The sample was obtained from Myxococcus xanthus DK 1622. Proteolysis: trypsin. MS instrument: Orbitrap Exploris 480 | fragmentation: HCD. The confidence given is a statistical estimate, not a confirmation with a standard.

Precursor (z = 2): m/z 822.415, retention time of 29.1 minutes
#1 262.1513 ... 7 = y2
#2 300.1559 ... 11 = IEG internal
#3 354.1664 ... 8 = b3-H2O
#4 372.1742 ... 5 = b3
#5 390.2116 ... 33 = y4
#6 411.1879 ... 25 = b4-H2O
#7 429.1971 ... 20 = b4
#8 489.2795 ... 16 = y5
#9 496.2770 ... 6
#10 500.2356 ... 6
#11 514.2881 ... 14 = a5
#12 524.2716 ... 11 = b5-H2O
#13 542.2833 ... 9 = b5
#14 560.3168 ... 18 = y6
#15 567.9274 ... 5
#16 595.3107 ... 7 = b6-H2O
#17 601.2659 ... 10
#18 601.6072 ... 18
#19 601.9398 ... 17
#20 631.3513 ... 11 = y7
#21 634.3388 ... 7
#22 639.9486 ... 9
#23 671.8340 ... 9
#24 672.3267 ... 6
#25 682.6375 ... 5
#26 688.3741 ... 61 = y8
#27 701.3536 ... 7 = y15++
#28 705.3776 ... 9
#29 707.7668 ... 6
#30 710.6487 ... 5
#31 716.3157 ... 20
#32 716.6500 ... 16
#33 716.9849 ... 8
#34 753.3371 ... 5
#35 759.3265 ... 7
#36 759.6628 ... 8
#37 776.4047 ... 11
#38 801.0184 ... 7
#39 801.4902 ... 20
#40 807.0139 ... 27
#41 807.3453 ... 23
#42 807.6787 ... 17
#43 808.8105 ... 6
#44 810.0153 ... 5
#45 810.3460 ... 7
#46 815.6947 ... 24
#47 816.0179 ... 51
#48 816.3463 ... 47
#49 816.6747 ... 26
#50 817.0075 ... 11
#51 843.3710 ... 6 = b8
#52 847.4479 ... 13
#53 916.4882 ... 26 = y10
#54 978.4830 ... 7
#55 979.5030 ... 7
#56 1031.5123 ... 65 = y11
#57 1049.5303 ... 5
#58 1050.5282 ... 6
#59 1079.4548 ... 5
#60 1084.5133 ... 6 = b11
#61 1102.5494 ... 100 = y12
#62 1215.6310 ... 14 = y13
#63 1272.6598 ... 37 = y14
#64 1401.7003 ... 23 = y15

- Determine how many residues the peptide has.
  A total of 17 residues.

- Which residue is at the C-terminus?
  Arginine, written R.

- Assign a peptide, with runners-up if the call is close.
  EIEGLADDLGAAVGASR (confidence 99%)

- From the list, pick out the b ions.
  b3, b4, b5, b8 and b11.

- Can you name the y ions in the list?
  y2, y4, y5, y6, y7, y8, y10, y11, y12, y13, y14 and y15.

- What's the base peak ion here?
  mz=1102.5494; ion=y12; description=the last 12 residues (ADDLGAAVGASR), charge 1+

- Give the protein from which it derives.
  Electron transfer flavoprotein subunit alpha (etfA, Q1CZW7), residues 220 to 236.